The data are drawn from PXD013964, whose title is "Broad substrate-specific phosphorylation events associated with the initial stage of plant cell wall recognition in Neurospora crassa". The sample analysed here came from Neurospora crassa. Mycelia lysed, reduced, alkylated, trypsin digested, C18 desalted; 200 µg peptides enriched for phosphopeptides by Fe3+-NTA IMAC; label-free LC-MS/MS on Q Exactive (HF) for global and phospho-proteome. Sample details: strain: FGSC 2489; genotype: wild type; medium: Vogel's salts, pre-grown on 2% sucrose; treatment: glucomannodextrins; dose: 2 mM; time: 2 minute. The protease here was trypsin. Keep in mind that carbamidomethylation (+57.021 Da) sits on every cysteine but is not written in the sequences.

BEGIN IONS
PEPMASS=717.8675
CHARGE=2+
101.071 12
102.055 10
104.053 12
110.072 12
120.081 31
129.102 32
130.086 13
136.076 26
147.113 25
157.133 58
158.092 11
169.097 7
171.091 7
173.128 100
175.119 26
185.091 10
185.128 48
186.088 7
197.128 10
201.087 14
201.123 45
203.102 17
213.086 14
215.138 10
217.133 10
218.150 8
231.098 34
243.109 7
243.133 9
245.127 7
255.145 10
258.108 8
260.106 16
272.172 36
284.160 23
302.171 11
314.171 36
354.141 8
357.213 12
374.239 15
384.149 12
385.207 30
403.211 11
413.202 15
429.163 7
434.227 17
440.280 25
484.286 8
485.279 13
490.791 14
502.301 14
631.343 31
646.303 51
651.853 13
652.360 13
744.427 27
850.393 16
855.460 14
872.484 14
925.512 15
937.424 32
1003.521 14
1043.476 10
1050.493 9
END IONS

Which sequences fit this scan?
AIEAISGFPDSEAK 90%

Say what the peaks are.
ion	m/z
imm. E	102.055
imm. F	120.081
y1-H2O	129.102
y1-NH3	130.086
y1	147.113
a2	157.133
b2	185.128
y2-NH3	201.123
y2	218.150
b3	314.171
a4	357.213
b4	385.207
internal PDSE	429.163
y4	434.227
y6	646.303
y8	850.393
y9	937.424
Probable co-eluting peptide: SLTEMQIEQNLK/2 at m/z 717.37, with b3 302.171, y3 374.239, y4 502.301, y5 631.343, y6 744.427, y7 872.484, y8 1003.521